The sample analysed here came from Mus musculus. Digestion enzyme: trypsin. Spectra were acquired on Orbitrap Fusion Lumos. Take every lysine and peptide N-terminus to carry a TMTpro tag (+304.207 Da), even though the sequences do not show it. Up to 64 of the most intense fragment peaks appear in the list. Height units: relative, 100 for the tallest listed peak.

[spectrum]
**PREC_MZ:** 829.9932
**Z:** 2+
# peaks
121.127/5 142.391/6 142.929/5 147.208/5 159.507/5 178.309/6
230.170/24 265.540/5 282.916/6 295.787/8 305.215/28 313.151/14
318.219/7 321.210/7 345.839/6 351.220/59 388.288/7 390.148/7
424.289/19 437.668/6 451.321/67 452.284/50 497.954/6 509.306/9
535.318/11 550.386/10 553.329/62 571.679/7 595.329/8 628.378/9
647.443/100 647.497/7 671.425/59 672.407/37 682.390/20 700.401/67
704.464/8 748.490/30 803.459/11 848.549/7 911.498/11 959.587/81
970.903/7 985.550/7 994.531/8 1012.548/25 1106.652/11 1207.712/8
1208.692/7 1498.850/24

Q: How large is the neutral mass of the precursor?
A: 1657.972 Da; that is (m/z − 1.00728) times 2.

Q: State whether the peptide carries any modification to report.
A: None to report.

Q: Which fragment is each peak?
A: 451.321: y1, 550.386: y2, 647.443: y3, 748.490: y4, 959.587: y6, 1106.652: y7, 1207.712: y8, 452.284: b1, 553.329: b2, 700.401: b3, 911.498: b5, 1012.548: b6, 535.318: b2-H2O, 682.390: b3-H2O, 994.531: b6-H2O, 424.289: a1, 672.407: a3, 313.151: PNT internal, 305.215: cleaved tag

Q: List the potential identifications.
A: FTFPNTPVK 0.99

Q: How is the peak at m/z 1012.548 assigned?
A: m/z 1012.548 is assigned as b6, that is, the first 6 residues (FTFPNT), charge 1+.

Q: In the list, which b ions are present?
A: b1, b2, b3, b5 and b6.